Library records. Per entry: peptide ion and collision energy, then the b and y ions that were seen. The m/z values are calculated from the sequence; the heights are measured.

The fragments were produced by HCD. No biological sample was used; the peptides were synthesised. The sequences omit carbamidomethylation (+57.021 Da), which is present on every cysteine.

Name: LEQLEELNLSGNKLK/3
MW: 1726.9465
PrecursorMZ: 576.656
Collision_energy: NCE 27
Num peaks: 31
147.113 4 y1+
243.134 45 b2+
260.197 3 y2+
280.182 1 y5++
323.698 3 y6++
371.193 17 b3+
380.240 3 y7++
388.292 1 y3+
437.261 4 y8++
484.277 5 b4+
493.803 6 y9++
502.335 1 y4+
558.325 10 y10++
559.356 9 y5+
613.319 3 b5+
622.846 29 y11++
646.388 25 y6+
679.388 48 y12++
742.362 7 b6+
743.417 100 y13++
759.472 9 y7+
791.428 1 b14++
807.938 43 y14++
855.446 3 b7+
873.515 10 y8+
969.489 4 b8+
986.599 4 y9+
1082.573 1 b9+
1115.642 3 y10+
1244.684 3 y11+
1357.769 1 y12+

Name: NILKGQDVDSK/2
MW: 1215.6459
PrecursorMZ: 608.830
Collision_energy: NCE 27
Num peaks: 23
147.113 12 y1+
228.134 84 b2+
234.145 93 y2+
341.218 44 b3+
349.172 17 y3+
438.725 10 y8++
448.240 28 y4+
469.313 3 b4+
492.261 1 b9++
495.267 68 y9++
526.335 4 b5+
535.777 1 b10++
551.809 15 y10++
563.267 7 y5+
654.393 5 b6+
691.326 5 y6+
748.347 100 y7+
769.420 20 b7+
868.489 5 b8+
876.442 72 y8+
983.516 47 b9+
989.526 75 y9+
1070.548 5 b10+

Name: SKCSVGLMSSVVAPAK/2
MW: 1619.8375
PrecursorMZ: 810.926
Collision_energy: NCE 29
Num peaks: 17
147.113 84 y1+
216.134 53 b2+
218.150 16 y2+
315.203 74 y3+
376.165 26 b3+
386.240 29 y4+
485.308 23 y5+
702.355 40 b14++
703.363 18 y14++
732.371 20 b7+
758.441 21 y8+
863.411 20 b8+
889.481 28 y9+
1002.565 20 y10+
1059.587 100 y11+
1245.687 37 y13+
1405.718 42 y14+

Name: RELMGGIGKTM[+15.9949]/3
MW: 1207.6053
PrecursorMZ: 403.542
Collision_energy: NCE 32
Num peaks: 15
166.053 73 y1+
267.101 47 y2+
286.151 26 b2+
294.152 10 b5++
395.196 8 y3+
399.235 82 b3+
452.217 100 y4+
522.287 4 b10++
530.276 16 b4+
565.301 9 y5+
587.297 24 b5+
622.323 5 y6+
644.318 97 b6+
679.344 17 y7+
923.469 4 y9+

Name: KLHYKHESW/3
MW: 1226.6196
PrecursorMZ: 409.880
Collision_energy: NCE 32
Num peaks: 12
205.097 100 y1+
242.186 9 b2+
292.129 45 y2+
379.245 17 b3+
468.756 6 b7++
493.728 41 y7++
512.272 15 b8++
542.309 16 b4+
550.270 17 y8++
670.404 6 b5+
686.326 13 y5+
849.389 21 y6+

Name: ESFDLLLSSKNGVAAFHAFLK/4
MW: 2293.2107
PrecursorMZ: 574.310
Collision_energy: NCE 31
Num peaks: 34
147.113 30 y1+
217.082 9 b2+
260.197 13 y2+
308.184 10 y5++
381.719 12 y6++
407.265 10 y3+
417.237 11 y7++
434.915 3 y12+++
452.756 32 y8++
463.926 10 y13+++
478.302 17 y4+
492.937 48 y14+++
530.631 66 y15+++
530.801 7 y10++
568.326 63 y16+++
587.822 12 y11++
606.021 31 y17+++
615.361 30 y5+
644.363 36 y18+++
651.870 14 y12++
693.386 10 y19+++
695.385 26 y13++
722.397 16 y20+++
738.902 100 y14++
762.430 34 y6+
795.444 88 y15++
833.467 29 y7+
851.986 30 y16++
904.504 49 y8+
908.528 5 y17++
966.041 5 y18++
1003.572 3 y9+
1060.594 9 y10+
1174.637 12 y11+